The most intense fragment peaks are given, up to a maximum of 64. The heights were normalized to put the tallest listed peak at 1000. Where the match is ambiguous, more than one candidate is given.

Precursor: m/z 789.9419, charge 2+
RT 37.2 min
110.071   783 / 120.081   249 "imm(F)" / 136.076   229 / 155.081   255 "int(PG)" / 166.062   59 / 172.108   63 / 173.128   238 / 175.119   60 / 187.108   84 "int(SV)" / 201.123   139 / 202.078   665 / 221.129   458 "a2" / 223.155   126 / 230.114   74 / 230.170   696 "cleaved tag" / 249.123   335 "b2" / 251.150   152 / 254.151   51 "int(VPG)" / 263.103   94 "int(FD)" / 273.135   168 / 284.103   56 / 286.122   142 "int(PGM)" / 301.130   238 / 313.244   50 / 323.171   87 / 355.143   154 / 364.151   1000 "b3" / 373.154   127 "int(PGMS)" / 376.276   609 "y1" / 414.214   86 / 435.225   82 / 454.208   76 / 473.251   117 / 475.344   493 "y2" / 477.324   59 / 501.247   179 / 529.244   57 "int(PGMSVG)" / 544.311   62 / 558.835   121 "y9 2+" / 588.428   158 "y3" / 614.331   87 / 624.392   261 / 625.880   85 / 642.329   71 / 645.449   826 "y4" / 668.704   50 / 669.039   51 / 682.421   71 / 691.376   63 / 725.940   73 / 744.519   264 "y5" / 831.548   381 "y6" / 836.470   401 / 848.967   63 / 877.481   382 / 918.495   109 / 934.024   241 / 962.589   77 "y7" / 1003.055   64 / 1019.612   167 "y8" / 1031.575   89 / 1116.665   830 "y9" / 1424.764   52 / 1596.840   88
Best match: TFDVPGMSVGIVK[TMT6plex]
Match confidence: 0.99
Modified residues: a TMT 6/10/11-plex tag on K13
Formula: C69[13C]4H120N15[15N]O20S
Calculated mass: 1577.8690 Da
Mass error: +0.2 ppm
Cleavages seen: 11 of 12

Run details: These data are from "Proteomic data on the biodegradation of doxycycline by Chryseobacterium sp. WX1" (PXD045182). Sample organism: Chryseobacterium sp. P567. Sample details: strain: WX1; material: cells; time: 24 h; medium: doxycycline degradation medium. Digestion of the proteins employed trypsin. Which instrument and fragmentation? Orbitrap Exploris 480 and HCD.